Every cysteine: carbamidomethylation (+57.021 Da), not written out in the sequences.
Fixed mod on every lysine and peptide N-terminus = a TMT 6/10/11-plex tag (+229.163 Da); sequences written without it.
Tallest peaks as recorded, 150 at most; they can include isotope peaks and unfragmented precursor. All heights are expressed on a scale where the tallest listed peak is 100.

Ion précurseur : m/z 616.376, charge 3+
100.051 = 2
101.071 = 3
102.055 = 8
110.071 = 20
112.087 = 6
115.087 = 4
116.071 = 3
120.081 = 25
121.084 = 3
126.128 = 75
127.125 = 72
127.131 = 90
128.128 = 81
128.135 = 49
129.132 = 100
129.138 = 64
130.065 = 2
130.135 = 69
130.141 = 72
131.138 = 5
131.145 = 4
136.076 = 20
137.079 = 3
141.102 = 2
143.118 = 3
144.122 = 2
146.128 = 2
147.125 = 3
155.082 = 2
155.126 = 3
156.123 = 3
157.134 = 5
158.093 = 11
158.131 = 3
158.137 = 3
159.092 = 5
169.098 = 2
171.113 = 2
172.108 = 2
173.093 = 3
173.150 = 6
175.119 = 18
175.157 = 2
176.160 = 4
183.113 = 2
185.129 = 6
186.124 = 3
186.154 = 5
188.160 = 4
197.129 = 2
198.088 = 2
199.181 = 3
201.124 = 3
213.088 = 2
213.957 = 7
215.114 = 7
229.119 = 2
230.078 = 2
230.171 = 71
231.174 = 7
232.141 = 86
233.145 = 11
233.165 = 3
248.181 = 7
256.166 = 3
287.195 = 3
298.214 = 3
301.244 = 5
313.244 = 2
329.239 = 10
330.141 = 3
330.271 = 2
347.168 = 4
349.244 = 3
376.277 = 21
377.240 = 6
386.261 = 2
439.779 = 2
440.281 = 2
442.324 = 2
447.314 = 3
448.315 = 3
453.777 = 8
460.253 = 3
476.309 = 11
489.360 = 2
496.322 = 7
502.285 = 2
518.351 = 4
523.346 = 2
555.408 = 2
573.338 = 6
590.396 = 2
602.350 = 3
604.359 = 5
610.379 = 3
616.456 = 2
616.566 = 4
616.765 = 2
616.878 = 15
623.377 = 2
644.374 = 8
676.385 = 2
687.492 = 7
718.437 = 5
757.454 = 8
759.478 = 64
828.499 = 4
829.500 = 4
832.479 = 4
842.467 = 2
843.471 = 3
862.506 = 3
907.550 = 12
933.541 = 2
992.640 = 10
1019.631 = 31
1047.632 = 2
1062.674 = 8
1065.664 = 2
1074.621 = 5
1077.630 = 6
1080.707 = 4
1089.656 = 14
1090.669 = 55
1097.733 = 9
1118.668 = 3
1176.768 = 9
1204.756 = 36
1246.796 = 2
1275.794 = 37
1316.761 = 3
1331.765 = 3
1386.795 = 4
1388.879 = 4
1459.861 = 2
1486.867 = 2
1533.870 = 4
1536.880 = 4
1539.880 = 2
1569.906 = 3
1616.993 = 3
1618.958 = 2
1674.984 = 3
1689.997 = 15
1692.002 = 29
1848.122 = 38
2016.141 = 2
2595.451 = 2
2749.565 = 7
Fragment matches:
| m/z | ion |
|---|---|
| 129.132 | reporter |
| 127.131 | reporter |
| 232.141 | y2 |
| 128.128 | reporter |
| 126.128 | reporter |
| 130.141 | reporter |
| 127.125 | reporter |
| 230.171 | intact tag |
| 130.135 | reporter |
| 759.478 | b3 |
| 129.138 | reporter |
| 1090.669 | b6 |
| 128.135 | reporter |
| 1019.631 | b5 |
| 120.081 | immonium F |
| 175.119 | y1 |
| 233.145 | y2 iso1 |
| 158.093 | y1-17 |
| 1062.674 | a6 |
| 453.777 | b4^2 |
| 644.374 | y6 |
| 757.454 | y7 |
| 215.114 | y2-17 |
| 231.174 | intact tag iso1 |
| 573.338 | y5 |
| 112.087 | immonium R-17 |
| 131.138 | reporter |
| 347.168 | y3 |
| 131.145 | reporter |
| 828.499 | y8 |
| 610.379 | p-18^3 |
| 330.141 | y3-17 |
| 460.253 | y4 |
| 298.214 | int LAL |
| 121.084 | immonium F iso1 |
| 256.166 | int ALA |
| 287.195 | b1 |
Possible peptides:
1. GKDFLALALLDGR	0.99
Share of listed intensity explained: 65%; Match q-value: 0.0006; Protein's organism: Homo sapiens; Residues whose order the peaks leave open: K2-D3

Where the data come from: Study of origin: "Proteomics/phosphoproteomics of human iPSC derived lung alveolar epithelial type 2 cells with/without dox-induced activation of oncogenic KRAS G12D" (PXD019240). Organism: Homo sapiens. The sample: strain: iPSC line with NKX2-1 GFP and SFTPC tdTomato reporters; material: iPSC-derived alveolar epithelial type 2 cells; genotype: doxycycline-inducible KRAS G12D in AAVS1; extract: whole proteome; tmt mix: doxycycline vs vehicle. Proteolysis was carried out with trypsin. The instrument was Q Exactive HF-X. Multiply charged fragments may be listed at their singly charged m/z, since the data were charge-deconvoluted.